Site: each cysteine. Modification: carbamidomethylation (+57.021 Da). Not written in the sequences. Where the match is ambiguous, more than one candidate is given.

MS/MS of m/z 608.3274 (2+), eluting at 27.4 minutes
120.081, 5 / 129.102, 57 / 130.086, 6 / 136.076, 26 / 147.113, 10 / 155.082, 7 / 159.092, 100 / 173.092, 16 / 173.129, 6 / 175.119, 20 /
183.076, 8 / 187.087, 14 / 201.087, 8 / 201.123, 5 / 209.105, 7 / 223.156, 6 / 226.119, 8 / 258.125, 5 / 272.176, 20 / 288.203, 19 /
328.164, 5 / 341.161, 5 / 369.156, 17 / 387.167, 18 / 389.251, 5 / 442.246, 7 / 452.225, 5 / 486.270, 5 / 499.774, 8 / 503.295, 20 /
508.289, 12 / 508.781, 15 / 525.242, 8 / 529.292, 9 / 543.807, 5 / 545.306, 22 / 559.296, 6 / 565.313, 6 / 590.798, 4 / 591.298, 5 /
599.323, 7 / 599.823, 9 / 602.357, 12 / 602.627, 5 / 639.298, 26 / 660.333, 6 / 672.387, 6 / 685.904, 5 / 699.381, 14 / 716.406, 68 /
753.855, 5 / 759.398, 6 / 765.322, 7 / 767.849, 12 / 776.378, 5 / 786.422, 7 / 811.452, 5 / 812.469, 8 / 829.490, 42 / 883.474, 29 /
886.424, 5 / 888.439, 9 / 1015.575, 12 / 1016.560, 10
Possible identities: {"EAWINVNNKK": "confident"}
Elemental formula: C54H86N16O16
Calculated mass: 1214.6408 Da
Share of listed intensity explained: 56%
Bond coverage: 8 of 9
Residues whose order the peaks leave open: N8-K9
Assignments: 147.113 is y1, 389.251 is y3, 503.295 is y4, 602.357 is y5, 716.406 is y6, 829.490 is y7, 1015.575 is y8, 508.289 is y8++, 543.807 is y9++, 201.087 is b2, 387.167 is b3, 129.102 is y1-H2O, 130.086 is y1-NH3, 486.270 is y4-NH3, 699.381 is y6-NH3, 812.469 is y7-NH3, 499.774 is y8-NH3++, 183.076 is b2-H2O, 369.156 is b3-H2O, 173.092 is a2, 599.323 is p-H2O++, 258.125 is internal-AW, 328.164 is internal-NVN, 159.092 is W immonium, 599.823 is p-H2O++ M+1
Probable co-eluting peptide: DKAHIVFKPNLQQQR, charge 3, m/z 608.01; its peaks: 175.119 is y1, 452.225 is b4, 559.296 is y4, 565.313 is b5, 786.422 is y6, 811.452 is b7, 883.474 is y7

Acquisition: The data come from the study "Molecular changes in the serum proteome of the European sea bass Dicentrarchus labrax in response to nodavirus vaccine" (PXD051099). Source species: Dicentrarchus labrax. Proteolysis: trypsin. Instrument = Orbitrap Exploris 480.